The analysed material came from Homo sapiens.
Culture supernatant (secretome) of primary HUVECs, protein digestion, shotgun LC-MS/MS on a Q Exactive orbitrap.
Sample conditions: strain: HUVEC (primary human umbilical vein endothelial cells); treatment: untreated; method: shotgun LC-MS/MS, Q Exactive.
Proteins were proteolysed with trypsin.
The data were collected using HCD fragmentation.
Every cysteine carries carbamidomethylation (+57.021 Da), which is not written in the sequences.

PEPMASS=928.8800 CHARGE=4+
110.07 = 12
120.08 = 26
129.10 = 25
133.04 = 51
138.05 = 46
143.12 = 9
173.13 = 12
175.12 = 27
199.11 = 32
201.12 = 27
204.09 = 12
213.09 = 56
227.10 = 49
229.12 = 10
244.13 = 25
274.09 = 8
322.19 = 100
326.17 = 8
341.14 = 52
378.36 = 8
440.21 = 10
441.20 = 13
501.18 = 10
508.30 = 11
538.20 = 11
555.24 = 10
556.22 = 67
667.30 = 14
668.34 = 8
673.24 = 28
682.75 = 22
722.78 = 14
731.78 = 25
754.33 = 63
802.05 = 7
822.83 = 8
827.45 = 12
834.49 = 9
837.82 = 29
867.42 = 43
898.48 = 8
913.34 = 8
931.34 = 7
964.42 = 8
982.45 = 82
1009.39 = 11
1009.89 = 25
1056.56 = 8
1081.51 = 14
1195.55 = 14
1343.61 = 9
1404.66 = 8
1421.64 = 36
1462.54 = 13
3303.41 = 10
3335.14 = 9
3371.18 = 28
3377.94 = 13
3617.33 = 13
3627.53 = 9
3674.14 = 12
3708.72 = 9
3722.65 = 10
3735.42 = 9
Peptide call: GDACKDDFDHDSVPDIDDICPENVDISETDFR selected as M+1
Confidence: 0.90
Other candidates: none found
Modified residues: only the fixed ones | Elemental formula: C153H227N41O63S2 | Monoisotopic mass: 3710.5261 Da | Explained intensity: 73% | Bond coverage: 12 of 31 | Protein: Thrombospondin-1 (THBS1, P07996) | Organism: Homo sapiens | Observed mass: 3711.491 Da (M+1 peak) | Residues the ladder does not order: G1-V13, P14-D15, I16-D18, I19-C20, P21-E22, E28-D30
Assignments: 110.07 immonium H | 120.08 immonium F | 133.04 immonium C(cam) | 173.13 int. IS-CO | 175.12 y1 | 199.11 int. PE-CO | 201.12 int. IS | 213.09 int. PD | 227.10 int. PE | 229.12 int. DI | 244.13 int. KD | 322.19 y2 | 326.17 int. PDI | 341.14 int. PEN | 440.21 int. PENV | 441.20 int. PDID | 501.18 int. CPEN | 555.24 int. PENVD | 556.22 int. PDIDD | 667.30 y5 | 673.24 b12-H2O^2+ | 722.78 b13-H2O^2+ | 731.78 b13^2+ | 754.33 y6 | 837.82 b15^2+ | 867.42 y7 | 964.42 y8-H2O | 982.45 y8 | 1009.39 b18^2+ | 1009.89 b18^2+ 13C | 1081.51 y9 | 1195.55 y10 | 1421.64 y12 | 1462.54 b13